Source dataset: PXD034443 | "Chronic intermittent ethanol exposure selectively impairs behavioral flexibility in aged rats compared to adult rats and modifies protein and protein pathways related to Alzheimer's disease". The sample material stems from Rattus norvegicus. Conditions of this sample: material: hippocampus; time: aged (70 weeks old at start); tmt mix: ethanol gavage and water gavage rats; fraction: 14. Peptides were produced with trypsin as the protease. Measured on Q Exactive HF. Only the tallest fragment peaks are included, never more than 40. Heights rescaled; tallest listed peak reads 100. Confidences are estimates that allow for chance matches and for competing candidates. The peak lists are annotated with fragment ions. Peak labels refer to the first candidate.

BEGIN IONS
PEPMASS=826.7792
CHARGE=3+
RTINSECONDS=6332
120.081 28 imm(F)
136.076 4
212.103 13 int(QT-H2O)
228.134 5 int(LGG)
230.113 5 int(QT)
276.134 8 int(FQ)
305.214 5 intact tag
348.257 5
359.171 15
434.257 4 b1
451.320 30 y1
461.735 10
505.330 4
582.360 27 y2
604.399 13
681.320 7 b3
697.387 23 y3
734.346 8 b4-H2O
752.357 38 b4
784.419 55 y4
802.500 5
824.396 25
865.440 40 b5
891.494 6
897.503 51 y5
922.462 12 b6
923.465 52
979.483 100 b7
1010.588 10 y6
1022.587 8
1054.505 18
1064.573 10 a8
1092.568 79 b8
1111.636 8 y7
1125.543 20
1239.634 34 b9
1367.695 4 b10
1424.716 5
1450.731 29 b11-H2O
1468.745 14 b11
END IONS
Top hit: (+304.21)-EC(+57.02)SALGGLFQTIISDMK(+304.21)
Confidence: 99%
Formula: C96[13C]14H182N22[15N]4O33S2 | Calculated mass: 2477.3155 Da | Precursor error: +0.1 ppm | Matched intensity: 77% | Cleavages seen: 15 of 16 | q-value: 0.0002 | Neutral mass: 2477.316 Da